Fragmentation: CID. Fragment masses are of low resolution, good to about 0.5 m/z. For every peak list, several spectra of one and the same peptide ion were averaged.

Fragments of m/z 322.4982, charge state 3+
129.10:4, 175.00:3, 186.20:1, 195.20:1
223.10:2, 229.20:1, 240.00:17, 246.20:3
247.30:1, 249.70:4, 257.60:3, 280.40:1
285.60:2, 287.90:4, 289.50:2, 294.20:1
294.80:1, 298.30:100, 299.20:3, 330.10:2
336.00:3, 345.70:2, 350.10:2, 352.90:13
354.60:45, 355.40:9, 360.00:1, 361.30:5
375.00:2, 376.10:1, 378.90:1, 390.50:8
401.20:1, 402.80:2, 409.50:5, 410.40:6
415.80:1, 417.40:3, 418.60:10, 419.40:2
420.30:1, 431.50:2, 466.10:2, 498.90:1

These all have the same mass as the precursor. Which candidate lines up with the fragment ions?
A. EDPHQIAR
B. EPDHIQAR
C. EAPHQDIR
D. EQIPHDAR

Select D (EQIPHDAR).

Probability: 0.99
Marked peaks: 240.00 [b(2)-H2O], 246.20 [y(2)], 249.70 [y(4)++], 298.30 [y(5)++], 354.60 [y(6)++], 361.30 [y(3)], 418.60 [y(7)++]